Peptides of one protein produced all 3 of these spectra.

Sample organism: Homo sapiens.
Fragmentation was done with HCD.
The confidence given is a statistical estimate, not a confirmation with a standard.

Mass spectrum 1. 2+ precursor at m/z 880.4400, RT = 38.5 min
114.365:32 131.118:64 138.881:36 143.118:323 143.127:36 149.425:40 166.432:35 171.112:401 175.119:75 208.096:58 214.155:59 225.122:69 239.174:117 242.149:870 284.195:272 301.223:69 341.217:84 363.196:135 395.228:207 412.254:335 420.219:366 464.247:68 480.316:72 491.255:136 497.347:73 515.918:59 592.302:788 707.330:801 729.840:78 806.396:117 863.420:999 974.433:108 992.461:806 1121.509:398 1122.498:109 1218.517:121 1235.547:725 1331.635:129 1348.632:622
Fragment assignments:
y(4) 363.196
y(5) 420.219
y(6) 491.255
y(7) 592.302
y(8) 707.330
y(9) 806.396
y(10) 863.420
y(11) 992.461
y(12) 1121.509
y(13) 1235.547
y(14) 1348.632
b(2) 171.112
b(3) 284.195
b(4) 412.254
y(11)-18 974.433
y(13)-17 1218.517
b(4)-17 395.228
a(2) 143.118
Assignment: AVLQLNEEGVDTAGSTGV
Confidence: 0.99

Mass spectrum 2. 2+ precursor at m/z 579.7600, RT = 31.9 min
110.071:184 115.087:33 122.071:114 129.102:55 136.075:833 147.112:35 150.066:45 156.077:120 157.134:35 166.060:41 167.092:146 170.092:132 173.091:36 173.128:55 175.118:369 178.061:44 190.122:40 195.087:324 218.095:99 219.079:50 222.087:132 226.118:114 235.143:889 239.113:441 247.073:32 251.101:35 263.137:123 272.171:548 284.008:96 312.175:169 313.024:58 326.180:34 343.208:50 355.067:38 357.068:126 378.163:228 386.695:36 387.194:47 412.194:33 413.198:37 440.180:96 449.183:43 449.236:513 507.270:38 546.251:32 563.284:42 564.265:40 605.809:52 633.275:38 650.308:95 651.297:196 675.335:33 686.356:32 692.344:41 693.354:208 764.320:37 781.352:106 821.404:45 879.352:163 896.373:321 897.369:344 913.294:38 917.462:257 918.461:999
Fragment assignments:
y(1) 175.118
y(2) 312.175
y(3) 449.236
y(4) 563.284
y(5) 650.308
y(6) 781.352
y(7) 896.373
b(2) 263.137
b(3) 378.163
y(4)-17 546.251
y(5)-17 633.275
y(6)-17 764.320
y(7)-17 879.352
y(7)-17(2+) 440.180
a(2) 235.143
int MS 219.079
int N[Deamidated]M 247.073
imm. H 110.071
imm. Y 136.075
y(7) isotope 897.369
Assignment: YVN[Deamidated]MSNHHR
Confidence: 0.99

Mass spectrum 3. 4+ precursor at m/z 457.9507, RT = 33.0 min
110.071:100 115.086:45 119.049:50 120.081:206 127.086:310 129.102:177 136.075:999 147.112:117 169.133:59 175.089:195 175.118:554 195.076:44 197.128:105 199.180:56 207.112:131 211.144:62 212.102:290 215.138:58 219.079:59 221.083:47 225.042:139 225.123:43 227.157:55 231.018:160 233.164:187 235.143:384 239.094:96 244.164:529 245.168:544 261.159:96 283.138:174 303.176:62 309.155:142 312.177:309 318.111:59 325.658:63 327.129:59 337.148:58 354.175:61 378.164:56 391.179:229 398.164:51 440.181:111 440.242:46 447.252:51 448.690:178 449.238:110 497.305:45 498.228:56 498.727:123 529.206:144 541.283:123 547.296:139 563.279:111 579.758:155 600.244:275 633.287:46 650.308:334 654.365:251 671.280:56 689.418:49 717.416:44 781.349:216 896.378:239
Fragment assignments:
y(1) 175.118
y(2) 312.177
y(3) 449.238
y(3)(2+) 225.123
y(4) 563.279
y(5) 650.308
y(5)(2+) 325.658
y(6) 781.349
y(6)(2+) 391.179
y(7) 896.378
y(7)(2+) 448.690
y(8)(2+) 498.228
y(9)(2+) 579.758
b(3) 318.111
b(5) 529.206
b(6) 600.244
b(7) 671.280
y(5)-17 633.287
y(7)-17(2+) 440.181
a(2) 175.089
int PN 212.102
int MS 219.079
int PNA 283.138
int DPN 327.129
int PNAA 354.175
int YVN[Deamidated] 378.164
int DPNA 398.164
imm. H 110.071
imm. Y 136.075
Assignment: AMDPNAAYVN[Deamidated]MSNHHR
Confidence: 0.99

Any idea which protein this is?
Corticosteroid-binding globulin (SERPINA6, P08185).

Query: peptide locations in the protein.
AMDPNAAYVNMSNHHR (22-37), YVNMSNHHR (29-37), AVLQLNEEGVDTAGSTGV (349-366).

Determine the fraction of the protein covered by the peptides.
They cover 34 of 405 residues (8%).